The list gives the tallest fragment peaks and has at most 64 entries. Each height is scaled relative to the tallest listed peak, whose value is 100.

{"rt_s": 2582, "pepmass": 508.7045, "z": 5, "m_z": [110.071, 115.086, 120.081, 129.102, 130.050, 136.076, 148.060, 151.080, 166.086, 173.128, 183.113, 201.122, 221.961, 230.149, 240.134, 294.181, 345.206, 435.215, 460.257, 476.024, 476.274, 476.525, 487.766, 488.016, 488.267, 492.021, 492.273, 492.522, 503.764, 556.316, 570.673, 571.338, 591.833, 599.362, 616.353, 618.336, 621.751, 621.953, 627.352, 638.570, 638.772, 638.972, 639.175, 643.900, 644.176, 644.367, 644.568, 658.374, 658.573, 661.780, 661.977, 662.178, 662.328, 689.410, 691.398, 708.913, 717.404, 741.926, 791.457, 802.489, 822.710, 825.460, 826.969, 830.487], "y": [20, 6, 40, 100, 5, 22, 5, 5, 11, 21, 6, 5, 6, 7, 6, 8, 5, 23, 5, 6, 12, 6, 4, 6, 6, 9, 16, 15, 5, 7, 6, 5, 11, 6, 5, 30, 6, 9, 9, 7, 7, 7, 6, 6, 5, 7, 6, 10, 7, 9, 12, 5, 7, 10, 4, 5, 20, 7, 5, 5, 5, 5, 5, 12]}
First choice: TVRFNVLKVTKAAGTKKQFQKF
ID confidence: secure
Alternative assignments: none in contention
Chemical formula: C118H195N33O29; Theoretical neutral mass: 2538.4798 Da; Explained intensity: 35%; Bond coverage: 13 of 21; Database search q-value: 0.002; Organism: Homo sapiens
Marked peaks:
mz,ion
120.08,imm. F
618.34,b5
173.13,a2
717.40,b6
830.49,b7
166.09,y1
591.83,y10^2
689.41,a6
627.35,y11^2
294.18,y2
556.32,y9^2
741.93,y13^2
183.11,b2-H2O
643.90,b11^2
570.67,y15^3
791.46,y14^2
825.46,y6
571.34,b10-NH3^2
201.12,b2
802.49,a7
691.40,y12^2

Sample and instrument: The analysed material came from Homo sapiens. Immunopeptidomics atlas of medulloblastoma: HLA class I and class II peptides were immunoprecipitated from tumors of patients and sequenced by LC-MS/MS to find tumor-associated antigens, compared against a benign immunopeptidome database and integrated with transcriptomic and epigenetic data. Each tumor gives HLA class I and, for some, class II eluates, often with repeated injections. Tissue lysed in CHAPS buffer; HLA-I (W6/32) and HLA-II (Tü39/L243) immunoaffinity purification, TFA elution, ultrafiltration; some ZipTip C18 desalted, others direct injection; label-free DDA on Orbitrap Fusion Lumos. The sample: material: brain tumor tissue; clinical group: medulloblastoma; extract: HLA class II immunoprecipitation (Tü39 and L243). Enzyme: none (no digestion step). Instrument: Orbitrap Fusion Lumos, HCD.